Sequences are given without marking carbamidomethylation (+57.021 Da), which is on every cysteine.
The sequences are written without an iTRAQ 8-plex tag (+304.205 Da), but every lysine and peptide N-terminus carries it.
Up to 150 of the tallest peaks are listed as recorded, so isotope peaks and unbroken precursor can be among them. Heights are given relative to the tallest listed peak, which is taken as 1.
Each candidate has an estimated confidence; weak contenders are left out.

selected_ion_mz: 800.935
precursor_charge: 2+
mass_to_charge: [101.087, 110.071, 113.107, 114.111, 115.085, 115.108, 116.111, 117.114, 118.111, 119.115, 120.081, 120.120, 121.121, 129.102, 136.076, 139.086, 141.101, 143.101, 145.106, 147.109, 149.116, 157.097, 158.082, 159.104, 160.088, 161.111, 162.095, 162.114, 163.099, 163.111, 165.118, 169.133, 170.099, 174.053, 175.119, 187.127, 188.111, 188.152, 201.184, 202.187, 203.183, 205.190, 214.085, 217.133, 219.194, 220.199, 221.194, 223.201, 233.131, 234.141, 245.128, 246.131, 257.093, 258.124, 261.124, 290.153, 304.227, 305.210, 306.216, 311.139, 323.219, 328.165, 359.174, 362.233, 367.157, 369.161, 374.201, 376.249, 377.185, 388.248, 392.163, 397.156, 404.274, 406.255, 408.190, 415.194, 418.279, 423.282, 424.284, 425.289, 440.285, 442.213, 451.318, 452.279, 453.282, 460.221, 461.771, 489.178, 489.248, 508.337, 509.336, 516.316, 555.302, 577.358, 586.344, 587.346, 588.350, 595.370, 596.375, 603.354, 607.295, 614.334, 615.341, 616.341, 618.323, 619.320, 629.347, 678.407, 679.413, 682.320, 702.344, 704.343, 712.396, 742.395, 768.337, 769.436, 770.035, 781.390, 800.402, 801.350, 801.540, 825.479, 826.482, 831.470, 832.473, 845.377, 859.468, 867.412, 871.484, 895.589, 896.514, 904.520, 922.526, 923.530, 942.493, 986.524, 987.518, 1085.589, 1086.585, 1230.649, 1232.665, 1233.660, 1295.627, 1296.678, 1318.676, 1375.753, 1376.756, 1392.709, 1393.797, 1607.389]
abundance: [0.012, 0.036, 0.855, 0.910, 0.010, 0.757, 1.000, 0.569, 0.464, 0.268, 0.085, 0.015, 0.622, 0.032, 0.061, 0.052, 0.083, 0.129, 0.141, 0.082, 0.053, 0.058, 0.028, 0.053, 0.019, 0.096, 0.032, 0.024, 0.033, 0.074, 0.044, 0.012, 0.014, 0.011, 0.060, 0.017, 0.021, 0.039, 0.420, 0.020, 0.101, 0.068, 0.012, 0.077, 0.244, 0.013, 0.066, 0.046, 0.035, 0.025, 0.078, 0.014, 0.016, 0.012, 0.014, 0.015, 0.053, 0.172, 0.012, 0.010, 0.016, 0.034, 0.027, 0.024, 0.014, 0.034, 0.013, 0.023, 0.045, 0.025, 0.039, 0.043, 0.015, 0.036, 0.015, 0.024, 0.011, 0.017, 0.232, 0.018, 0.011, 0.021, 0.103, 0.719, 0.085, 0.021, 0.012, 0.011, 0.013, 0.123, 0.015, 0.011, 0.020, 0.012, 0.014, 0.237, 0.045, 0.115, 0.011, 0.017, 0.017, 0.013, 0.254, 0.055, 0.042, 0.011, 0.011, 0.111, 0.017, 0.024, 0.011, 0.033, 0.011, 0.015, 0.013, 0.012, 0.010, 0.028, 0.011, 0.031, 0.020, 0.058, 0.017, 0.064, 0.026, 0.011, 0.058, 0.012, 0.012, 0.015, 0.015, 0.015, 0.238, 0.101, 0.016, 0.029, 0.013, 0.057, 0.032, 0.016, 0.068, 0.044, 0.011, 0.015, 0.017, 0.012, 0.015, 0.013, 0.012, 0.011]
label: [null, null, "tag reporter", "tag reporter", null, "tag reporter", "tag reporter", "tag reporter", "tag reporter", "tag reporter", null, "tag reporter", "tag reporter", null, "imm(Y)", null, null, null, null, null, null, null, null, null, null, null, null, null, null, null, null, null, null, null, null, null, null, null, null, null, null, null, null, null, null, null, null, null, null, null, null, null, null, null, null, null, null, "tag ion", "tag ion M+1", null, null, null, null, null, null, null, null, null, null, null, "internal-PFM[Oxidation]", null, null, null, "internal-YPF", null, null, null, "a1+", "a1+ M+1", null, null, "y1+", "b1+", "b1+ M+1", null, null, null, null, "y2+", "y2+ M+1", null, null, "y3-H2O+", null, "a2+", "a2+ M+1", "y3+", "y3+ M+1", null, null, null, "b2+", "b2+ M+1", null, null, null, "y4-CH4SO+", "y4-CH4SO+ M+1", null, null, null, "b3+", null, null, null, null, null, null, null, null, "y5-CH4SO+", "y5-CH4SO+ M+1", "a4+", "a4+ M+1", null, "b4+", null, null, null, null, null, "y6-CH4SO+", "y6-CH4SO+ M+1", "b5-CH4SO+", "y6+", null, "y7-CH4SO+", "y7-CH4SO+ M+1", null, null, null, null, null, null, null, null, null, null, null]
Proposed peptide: FYPFM[Oxidation]SGK (confidence 99%)
Mods: oxidation on M5 | Elemental formula: C62[13C]14H113N15[15N]2O18S | Theoretical neutral mass: 1599.8581 Da | Backbone bonds with an ion: 7 of 7 | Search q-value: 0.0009 | Observed mass: 1599.855 Da

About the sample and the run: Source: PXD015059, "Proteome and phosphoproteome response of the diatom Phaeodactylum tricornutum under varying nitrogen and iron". Sample species: Phaeodactylum tricornutum. Experimental condition: material: cells. The enzyme used for digestion was trypsin. The mass spectrometer was LTQ Orbitrap Velos.